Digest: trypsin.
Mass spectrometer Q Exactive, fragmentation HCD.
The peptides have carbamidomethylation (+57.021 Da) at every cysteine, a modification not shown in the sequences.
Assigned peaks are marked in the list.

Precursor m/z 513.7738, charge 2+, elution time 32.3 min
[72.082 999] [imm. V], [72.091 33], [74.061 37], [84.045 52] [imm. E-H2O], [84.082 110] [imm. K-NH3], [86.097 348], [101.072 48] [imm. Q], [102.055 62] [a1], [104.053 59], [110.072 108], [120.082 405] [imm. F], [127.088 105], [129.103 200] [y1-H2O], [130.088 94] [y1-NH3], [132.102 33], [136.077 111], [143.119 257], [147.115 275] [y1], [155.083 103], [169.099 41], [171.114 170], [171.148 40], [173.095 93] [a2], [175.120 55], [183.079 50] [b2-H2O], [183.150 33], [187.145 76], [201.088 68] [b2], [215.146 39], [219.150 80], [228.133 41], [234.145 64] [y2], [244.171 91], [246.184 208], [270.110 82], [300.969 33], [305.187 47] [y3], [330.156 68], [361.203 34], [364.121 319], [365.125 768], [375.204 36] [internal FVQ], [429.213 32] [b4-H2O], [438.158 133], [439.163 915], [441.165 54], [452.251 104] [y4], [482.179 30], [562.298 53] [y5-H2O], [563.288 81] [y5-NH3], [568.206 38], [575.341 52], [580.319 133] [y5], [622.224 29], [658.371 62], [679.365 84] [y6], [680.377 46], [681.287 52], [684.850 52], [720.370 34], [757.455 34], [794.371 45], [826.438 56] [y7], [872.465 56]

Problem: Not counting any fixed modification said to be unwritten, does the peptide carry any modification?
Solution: Nope.

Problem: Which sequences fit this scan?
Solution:
  EAFVQFASK: 0.99

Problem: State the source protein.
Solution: Heterogeneous nuclear ribonucleoprotein H3 (HNRNPH3, P31942), residues 59 to 67.